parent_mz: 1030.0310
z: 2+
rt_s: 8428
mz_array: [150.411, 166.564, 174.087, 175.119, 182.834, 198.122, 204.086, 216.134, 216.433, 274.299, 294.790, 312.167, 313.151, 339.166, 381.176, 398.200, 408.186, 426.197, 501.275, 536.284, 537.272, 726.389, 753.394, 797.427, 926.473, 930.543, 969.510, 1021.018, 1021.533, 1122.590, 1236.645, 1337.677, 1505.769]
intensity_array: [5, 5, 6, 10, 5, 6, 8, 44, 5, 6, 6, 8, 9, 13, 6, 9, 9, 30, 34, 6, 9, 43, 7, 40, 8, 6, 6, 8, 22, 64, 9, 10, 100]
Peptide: [Gln->pyro-Glu]-QINSKPATNPVEAPQPATGR
Match confidence: 99%
Mods: cyclisation to pyroglutamate on the N-terminus; Calculated mass: 2058.0494 Da; Explained intensity: 82%; Backbone bonds with an ion: 11 of 19; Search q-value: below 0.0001; Protein match: Uncharacterized protein (TRIADDRAFT_61913, B3SCB6); Position in protein: 146-165; Order taken from the database: Q1-N3, P6-A7, P10-V11, P14-Q15, P16-G19
Peak annotations: 175.119 y1, 198.122 SK-18 internal, 216.134 SK internal, 313.151 TNP internal, 339.166 b3, 408.186 b4-18, 426.197 b4, 501.275 y5, 536.284 b5-18, 537.272 b5-17, 726.389 y7, 753.394 y15(2+), 797.427 y8, 926.473 y9, 1021.018 p-18(2+), 1122.590 y11, 1236.645 y12, 1337.677 y13, 1505.769 y15

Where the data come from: Origin (species): Trichoplax sp. H2. Experimental condition: material: whole animals. The protein sample was treated with trypsin for digestion. The instrument was Q Exactive, and the fragmentation method was HCD.